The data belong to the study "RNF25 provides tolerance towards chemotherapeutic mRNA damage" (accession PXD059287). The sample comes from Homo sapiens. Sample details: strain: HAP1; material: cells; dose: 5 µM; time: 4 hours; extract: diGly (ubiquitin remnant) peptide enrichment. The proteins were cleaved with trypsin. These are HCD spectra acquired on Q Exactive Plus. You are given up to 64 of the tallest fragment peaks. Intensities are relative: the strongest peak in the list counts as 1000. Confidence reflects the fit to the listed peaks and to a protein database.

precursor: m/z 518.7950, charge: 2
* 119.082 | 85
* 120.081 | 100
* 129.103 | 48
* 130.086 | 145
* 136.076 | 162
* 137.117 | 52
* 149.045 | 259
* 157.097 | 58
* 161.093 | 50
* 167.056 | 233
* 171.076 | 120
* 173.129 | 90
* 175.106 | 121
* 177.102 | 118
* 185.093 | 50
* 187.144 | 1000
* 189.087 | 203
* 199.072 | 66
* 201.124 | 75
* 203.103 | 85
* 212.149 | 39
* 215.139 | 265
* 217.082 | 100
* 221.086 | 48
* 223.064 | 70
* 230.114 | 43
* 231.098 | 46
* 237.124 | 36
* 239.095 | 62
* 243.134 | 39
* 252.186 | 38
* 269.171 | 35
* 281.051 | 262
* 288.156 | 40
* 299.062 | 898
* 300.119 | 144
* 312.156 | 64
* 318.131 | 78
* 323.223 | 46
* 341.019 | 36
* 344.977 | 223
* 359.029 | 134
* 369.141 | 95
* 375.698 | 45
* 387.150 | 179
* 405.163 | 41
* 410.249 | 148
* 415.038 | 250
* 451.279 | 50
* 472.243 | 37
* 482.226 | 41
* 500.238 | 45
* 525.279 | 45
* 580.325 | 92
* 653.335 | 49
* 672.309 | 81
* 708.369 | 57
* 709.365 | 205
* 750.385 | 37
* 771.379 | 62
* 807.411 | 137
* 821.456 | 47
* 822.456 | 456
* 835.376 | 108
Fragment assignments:
252.186  y_2 +TK(+4)
323.223  y_3 +A
451.279  y_4 +Q
580.325  y_5 +E
709.365  y_6 +E
822.456  y_7 +I
215.139  b_2 +TI
187.144  a_2
369.141  internal EEQ-18
387.150  internal EEQ
500.238  internal IEEQ
Call: TIIEEQATK(+4) [near certain]
Elemental formula: C44H73[2H]4N11O17
Precursor mass error: +0.4 ppm
Bonds covered: 6 of 8
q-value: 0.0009
Source protein: Nuclear receptor-binding factor 2 (NRBF2, Q96F24)
Residues: 166-174
Organism: Homo sapiens
Residues the ladder does not order: T1-I2, T8-K9